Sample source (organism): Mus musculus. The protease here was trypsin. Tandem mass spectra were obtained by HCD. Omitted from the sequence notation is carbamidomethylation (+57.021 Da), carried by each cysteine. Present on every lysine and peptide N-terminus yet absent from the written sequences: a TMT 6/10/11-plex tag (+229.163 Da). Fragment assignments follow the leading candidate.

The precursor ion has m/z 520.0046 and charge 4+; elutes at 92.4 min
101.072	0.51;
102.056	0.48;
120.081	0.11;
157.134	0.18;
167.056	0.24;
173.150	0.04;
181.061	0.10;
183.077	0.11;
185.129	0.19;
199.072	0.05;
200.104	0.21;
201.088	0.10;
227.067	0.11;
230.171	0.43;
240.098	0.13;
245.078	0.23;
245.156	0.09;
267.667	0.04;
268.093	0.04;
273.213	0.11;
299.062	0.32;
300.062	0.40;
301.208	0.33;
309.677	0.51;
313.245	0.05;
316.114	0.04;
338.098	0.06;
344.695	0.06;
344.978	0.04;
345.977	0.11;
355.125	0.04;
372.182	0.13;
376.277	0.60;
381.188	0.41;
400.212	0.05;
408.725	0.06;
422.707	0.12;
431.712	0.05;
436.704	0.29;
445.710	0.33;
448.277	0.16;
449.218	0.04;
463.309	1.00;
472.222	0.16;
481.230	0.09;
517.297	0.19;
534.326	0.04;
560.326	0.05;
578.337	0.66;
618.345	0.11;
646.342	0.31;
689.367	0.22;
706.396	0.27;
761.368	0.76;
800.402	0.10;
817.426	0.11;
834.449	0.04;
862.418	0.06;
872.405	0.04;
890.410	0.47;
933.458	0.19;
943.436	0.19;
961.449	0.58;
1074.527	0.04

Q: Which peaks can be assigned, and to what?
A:
imm Q	101.072
imm E	102.056
imm F	120.081
AL-CO internal	157.134
EA-H2O internal	183.077
AL internal	185.129
AQ internal	200.104
EA internal	201.088
ED-H2O internal	227.067
intact tag	230.171
ED internal	245.078
a(1)	273.213
b(1)	301.208
DEA internal	316.114
y(4)-H2O²⁺	344.695
y(1)	376.277
y(5)-H2O²⁺	408.725
b(2)	448.277
y(2)	463.309
b(3)-H3PO4	517.297
y(3)-H2O	560.326
y(3)	578.337
b(4)-H3PO4	646.342
y(4)-NH3	689.367
y(4)	706.396
b(5)-H3PO4	761.368
y(5)-NH3	817.426
y(5)	834.449
b(6)-H3PO4	890.410
b(7)-H3PO4	961.449
b(8)-H3PO4	1074.527

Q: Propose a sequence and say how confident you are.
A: AFS(+79.97)EDEALAQQDSK (very high, 99%)

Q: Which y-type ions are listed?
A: y1, y2, y3, y4 and y5.

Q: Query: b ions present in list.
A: b1 and b2.

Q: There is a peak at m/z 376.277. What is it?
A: It is y(1) at m/z 376.277: the last residue (K), charge 1+.